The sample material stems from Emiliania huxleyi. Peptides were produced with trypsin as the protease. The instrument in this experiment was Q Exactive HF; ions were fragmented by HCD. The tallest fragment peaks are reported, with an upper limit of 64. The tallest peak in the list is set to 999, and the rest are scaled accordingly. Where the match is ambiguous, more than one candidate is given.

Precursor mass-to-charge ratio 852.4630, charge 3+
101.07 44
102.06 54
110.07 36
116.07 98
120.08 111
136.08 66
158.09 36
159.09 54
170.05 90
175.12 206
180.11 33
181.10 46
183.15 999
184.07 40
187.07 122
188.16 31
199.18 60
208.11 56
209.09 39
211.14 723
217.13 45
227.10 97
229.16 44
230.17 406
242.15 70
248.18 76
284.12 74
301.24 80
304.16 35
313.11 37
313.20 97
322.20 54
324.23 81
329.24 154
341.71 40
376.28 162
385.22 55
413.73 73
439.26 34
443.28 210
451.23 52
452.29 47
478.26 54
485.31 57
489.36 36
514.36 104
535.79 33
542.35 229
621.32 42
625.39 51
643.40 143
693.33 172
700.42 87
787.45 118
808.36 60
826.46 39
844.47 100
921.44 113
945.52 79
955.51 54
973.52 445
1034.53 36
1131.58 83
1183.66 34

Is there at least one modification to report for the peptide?
Yes, record a TMT 6/10/11-plex tag on the N-terminus.

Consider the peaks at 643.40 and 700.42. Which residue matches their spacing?
The gap amounts to 57.02; the matching residue is glycine (G) at residue mass 57.02.

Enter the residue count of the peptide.
The peptide is 21 residues long.

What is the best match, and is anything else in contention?
(+229.16)-VNVTGSGEPLIQPLLDNQFER, probability 99%

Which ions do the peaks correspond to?
imm. Q	101.07
imm. E	102.06
imm. F	120.08
y1-NH3	158.09
y1	175.12
tag ion	230.17
internal GEP	284.12
a1	301.24
y2	304.16
internal PLI	324.23
b1	329.24
internal PLLD	439.26
b2	443.28
y3	451.23
internal PLIQ	452.29
a3	514.36
b3	542.35
y10-H2O(2+)	621.32
b4-H2O	625.39
b4	643.40
y5	693.33
b5	700.42
b6	787.45
y6	808.36
b7-H2O	826.46
b7	844.47
y7	921.44
a8	945.52
b8-H2O	955.51
b8	973.52
y8	1034.53
y9	1131.58
b10	1183.66

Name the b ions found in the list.
b1, b2, b3, b4, b5, b6, b7, b8 and b10.